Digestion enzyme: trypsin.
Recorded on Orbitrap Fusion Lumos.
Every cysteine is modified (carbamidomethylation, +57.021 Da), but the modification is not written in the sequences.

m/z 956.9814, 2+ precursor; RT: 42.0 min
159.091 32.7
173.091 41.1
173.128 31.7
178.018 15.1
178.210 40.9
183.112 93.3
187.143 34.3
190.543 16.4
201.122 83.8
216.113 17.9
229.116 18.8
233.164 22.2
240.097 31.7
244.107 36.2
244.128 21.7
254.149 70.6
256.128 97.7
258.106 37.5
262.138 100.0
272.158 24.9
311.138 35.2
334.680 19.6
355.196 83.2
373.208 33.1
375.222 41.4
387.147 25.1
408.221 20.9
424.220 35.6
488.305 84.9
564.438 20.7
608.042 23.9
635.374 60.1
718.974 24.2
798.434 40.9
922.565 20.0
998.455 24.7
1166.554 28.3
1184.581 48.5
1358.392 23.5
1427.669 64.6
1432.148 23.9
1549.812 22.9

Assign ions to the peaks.
y2	262.138
b2-H2O	183.112
y4	488.305
b2	201.122
b4-H2O	355.196
b3-H2O	254.149
y11	1427.669
y5	635.374
y9	1184.581
y3	375.222
int(TA)	173.091
y6	798.434
int(EQ)	258.106
int(GW)	244.107
int(YFL)	424.220
int(YF)	311.138
b4	373.208
imm W	159.091
a2	173.128
int(EQ-H2O)	240.097
int(EQE)	387.147
b3	272.158
y2-H2O	244.128
int(ID)	229.116
int(GW-CO)	216.113

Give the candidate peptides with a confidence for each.
VTATLGWEQEYFLIDK
Confidence: confident

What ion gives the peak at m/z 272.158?
The ion b3 gives the peak at m/z 272.158; it corresponds to the first 3 residues (VTA), charge 1+.